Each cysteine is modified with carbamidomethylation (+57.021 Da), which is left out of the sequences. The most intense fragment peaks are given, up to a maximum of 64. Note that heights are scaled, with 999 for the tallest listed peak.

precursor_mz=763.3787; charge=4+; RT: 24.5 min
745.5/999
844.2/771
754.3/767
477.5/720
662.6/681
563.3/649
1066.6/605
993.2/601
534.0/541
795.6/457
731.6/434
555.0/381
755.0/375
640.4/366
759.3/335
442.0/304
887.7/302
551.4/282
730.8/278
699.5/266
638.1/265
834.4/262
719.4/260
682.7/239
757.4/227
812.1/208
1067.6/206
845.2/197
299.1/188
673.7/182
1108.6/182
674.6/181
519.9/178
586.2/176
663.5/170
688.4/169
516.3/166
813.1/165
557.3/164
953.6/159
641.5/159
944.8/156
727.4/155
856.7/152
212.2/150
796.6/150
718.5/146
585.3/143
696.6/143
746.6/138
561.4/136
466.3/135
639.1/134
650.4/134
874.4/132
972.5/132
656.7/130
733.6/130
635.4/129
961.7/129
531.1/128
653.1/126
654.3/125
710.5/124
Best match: PGSTAHPPHAIPNSPPSTPVPHSM(+15.99)PPSPSR 99%
Modifications: oxidation on M24
Elemental formula: C133H204N40O41S
Theoretical neutral mass: 3049.4828 Da
Explained intensity: 59%
Bond coverage: 13 of 29
Matched peaks: 442.0 b9(2+), 477.5 b10(2+), 534.0 b11(2+), 551.4 b6, 555.0 y10(2+), 563.3 y16(3+), 640.4 y6, 641.5 y6+i, 653.1 y12(2+), 662.6 y19(3+), 727.4 b8-H2O, 731.6 b15(2+), 745.5 b8, 746.6 b8+i, 759.3 prec-H2O(4+), 795.6 y15(2+), 834.4 y24(3+), 844.2 y16(2+), 874.4 y8, 887.7 y17(2+), 944.8 y18(2+), 953.6 b10, 972.5 b20(2+), 993.2 y19(2+), 1066.6 b11, 1067.6 b11+i, 1108.6 y10

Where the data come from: Recorded for this sample: run type: standard; material: synthetic tryptic peptide pool. The peptide ions were fragmented by HCD; the mass spectrometer was Orbitrap Fusion ETD. Fragments were measured at unit resolution, so match them within 0.5 m/z. The peptides are synthetic standards.